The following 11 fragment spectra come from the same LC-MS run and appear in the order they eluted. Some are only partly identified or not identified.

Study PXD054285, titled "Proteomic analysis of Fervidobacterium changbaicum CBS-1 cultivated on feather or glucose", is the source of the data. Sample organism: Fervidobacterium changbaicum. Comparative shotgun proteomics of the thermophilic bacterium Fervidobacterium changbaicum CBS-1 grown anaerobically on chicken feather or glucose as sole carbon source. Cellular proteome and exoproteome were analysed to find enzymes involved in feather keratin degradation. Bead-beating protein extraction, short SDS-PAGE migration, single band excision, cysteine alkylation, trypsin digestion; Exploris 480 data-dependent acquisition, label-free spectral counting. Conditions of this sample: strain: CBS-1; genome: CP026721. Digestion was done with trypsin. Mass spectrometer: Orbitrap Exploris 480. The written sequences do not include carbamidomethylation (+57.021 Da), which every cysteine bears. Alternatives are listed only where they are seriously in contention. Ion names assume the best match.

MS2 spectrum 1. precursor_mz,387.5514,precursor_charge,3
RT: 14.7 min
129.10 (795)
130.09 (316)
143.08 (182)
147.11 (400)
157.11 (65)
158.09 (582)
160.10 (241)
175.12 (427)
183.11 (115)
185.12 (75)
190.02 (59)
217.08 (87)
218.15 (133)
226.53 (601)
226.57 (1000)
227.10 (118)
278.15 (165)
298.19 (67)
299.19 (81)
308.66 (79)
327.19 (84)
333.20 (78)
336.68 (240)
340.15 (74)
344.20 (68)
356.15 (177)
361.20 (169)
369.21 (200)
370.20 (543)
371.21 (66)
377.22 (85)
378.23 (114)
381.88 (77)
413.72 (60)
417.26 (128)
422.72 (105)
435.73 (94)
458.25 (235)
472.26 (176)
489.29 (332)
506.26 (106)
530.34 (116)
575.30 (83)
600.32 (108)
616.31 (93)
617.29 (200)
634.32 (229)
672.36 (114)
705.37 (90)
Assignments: 147.11 [y1], 218.15 [y2], 575.30 [y5], 672.36 [y6], 336.68 [y6 2+], 361.20 [b3], 489.29 [b4], 422.72 [b7 2+], 129.10 [y1-H2O], 130.09 [y1-NH3], 333.20 [a3], 381.88 [prec-NH3 3+], 356.15 [internal-PEE]
Potential peptides:
1. RFGKPEEVAK, probability 0.99
PTMs: none
Calculated mass: 1159.6350 Da
Order not shown by the fragments: R1-G3

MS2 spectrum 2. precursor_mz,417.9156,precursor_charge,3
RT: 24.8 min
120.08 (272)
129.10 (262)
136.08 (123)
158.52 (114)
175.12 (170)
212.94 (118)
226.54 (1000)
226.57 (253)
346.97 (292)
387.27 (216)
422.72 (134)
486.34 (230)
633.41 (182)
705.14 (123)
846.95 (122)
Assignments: 175.12 [y1], 387.27 [y3], 486.34 [y4], 633.41 [y5], 120.08 [imm(F)]
Potential peptides:
1. HAKPGQFVIVR, probability 0.90
PTMs: none
Calculated mass: 1250.7248 Da
Order not shown by the fragments: H1-Q6, I9-V10

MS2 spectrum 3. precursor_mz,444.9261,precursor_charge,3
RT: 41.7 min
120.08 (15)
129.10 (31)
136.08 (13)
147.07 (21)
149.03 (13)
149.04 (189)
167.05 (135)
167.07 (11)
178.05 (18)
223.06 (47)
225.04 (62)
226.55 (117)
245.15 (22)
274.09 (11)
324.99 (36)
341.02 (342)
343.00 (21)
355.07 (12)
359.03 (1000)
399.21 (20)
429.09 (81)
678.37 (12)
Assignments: 678.37 [y5], 120.08 [imm(F)]
Potential peptides:
1. KLLDGKLENFR, probability 0.60

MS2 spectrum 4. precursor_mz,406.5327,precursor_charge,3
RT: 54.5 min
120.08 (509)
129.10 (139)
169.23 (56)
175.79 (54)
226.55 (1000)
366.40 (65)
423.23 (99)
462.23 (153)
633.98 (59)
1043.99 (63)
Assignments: 423.23 [y3], 462.23 [b4], 129.10 [y1-H2O], 120.08 [imm(F)]
Potential peptides:
1. KGEFEGFFEK, probability 0.60

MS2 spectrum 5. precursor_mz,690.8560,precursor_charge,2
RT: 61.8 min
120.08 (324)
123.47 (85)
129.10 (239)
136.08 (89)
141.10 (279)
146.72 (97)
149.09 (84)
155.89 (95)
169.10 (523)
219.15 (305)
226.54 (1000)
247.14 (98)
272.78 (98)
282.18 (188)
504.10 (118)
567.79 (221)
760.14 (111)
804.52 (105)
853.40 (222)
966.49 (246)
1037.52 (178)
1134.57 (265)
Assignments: 853.40 [y7], 966.49 [y8], 1037.52 [y9], 1134.57 [y10], 567.79 [y10 2+], 247.14 [b2], 129.10 [y1-H2O], 219.15 [a2], 282.18 [internal-PAL], 120.08 [imm(F)], 136.08 [imm(Y)]
Potential peptides:
1. FVPALYGEEVEK, probability 0.90
PTMs: none
Calculated mass: 1379.6973 Da
Order not shown by the fragments: F1-V2, Y6-K12

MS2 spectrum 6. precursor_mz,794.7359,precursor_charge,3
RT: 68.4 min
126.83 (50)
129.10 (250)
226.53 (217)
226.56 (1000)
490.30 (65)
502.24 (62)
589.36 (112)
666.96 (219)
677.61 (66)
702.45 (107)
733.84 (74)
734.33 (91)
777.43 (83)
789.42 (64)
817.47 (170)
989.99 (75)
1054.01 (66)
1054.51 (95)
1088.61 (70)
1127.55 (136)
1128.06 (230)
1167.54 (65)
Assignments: 490.30 [y4], 589.36 [y5], 702.45 [y6], 817.47 [y7], 1127.55 [y19 2+], 733.84 [b12 2+], 1054.01 [b18 2+], 1054.51 [b18 2+ isotope], 1128.06 [y19 2+ isotope]
Potential peptides:
1. KFEAEREEFEGNVDIVLTTR, probability 0.90
PTMs: none
Calculated mass: 2381.1863 Da
Order not shown by the fragments: F2-N12, L17-T18, T19-R20

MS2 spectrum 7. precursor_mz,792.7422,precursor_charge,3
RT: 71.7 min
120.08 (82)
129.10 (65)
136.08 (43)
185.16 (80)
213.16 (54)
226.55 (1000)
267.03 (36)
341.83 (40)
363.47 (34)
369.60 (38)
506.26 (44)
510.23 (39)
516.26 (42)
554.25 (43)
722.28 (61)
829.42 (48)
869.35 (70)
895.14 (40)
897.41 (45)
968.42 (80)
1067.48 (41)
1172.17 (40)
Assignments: 722.28 [y6], 869.35 [y7], 968.42 [y8], 1067.48 [y9], 213.16 [b2], 129.10 [y1-H2O], 185.16 [a2], 120.08 [imm(F)]
Potential peptides:
1. VIITAPAKGEDITVVFGCNEDK, probability 0.60

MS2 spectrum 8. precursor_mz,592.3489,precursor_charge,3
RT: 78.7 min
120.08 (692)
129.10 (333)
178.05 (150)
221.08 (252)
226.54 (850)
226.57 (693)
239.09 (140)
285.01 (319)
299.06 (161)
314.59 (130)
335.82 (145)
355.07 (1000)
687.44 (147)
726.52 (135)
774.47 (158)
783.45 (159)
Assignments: 687.44 [y6], 774.47 [y7], 783.45 [b7], 129.10 [y1-H2O], 120.08 [imm(F)]
Potential peptides:
1. LEKGIELFASNSILIK, probability 0.60

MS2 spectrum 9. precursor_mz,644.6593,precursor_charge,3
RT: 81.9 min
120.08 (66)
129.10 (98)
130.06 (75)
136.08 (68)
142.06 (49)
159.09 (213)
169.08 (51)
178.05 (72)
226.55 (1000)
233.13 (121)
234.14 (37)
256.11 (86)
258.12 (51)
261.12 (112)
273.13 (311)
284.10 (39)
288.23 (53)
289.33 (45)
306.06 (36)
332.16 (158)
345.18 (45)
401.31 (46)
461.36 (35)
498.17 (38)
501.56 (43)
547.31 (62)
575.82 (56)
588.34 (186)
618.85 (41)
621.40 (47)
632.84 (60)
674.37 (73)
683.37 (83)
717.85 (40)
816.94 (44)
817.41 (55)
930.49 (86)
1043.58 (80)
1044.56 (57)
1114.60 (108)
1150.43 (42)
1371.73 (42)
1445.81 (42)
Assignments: 234.14 [y2], 588.34 [y5], 817.41 [y7], 930.49 [y8], 1043.58 [y9], 1114.60 [y10], 1371.73 [y12], 129.10 [y1-H2O], 345.18 [y3-H2O], 284.10 [b2-NH3], 273.13 [a2], 332.16 [internal-PYA], 136.08 [imm(Y)], 159.09 [imm(W)]
Potential peptides:
1. NWPYAWALLNDPKESK, probability 0.90
PTMs: none
Calculated mass: 1930.9577 Da
Order not shown by the fragments: N1-Y4, A5-W6, N10-D11, P12-E14, S15-K16

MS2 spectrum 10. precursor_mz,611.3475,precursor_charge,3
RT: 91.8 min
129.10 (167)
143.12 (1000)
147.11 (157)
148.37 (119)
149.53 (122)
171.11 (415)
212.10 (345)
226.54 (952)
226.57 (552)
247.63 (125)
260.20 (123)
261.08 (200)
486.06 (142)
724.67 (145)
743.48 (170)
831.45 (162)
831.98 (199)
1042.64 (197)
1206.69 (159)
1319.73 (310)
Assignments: 147.11 [y1], 260.20 [y2], 743.48 [y6], 1042.64 [y9], 1319.73 [y11], 831.45 [y15 2+], 171.11 [b2], 129.10 [y1-H2O], 143.12 [a2]
Potential peptides:
1. AVASAINYDALIRDVLK, probability 0.90
PTMs: none
Calculated mass: 1831.0203 Da
Order not shown by the fragments: A1-V2, A3-I6, N7-Y8, D9-L11, I12-V15

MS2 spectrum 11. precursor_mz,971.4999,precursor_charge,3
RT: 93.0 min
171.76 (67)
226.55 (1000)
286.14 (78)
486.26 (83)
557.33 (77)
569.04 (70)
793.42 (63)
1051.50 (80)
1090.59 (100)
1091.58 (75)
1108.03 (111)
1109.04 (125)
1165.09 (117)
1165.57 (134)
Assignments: 793.42 [y8], 1090.59 [y11], 1051.50 [y21 2+], 1108.03 [y22 2+], 486.26 [b5], 286.14 [internal-DGL]
Potential peptides:
1. LSDGLVIIEVEGMHSGANPISGNFSLGAK, probability 0.60